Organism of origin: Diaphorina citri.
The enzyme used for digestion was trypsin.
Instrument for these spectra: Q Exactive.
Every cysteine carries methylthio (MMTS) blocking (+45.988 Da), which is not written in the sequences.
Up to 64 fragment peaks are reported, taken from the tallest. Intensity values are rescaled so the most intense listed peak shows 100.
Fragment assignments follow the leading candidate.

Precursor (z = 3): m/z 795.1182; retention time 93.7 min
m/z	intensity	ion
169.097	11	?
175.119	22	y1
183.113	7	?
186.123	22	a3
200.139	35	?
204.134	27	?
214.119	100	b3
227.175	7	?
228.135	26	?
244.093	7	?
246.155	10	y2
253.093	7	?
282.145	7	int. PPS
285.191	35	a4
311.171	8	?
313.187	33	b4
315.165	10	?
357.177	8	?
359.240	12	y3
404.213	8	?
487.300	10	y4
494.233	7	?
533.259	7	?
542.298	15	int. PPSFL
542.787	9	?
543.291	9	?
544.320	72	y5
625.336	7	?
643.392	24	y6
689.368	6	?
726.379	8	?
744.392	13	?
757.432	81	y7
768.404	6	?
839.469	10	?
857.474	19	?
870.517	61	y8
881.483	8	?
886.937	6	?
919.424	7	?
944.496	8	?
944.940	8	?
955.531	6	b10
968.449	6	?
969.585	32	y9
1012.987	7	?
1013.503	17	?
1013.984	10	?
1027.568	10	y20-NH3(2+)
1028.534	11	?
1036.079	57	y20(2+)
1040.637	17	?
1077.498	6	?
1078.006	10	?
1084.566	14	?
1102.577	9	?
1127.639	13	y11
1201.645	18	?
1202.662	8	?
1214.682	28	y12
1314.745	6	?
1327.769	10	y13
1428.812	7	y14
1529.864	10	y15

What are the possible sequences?
GGVVPPSFLTTISSAVINVGQLAR [confident, 99%]
Another precursor seems to contribute: NLEHDIDNIREQLEEEAEGK (3+, m/z 794.38): y2 = 204.134, b2 = 228.135, b3 = 357.177, y4 = 404.213, b4 = 494.233, y5 = 533.259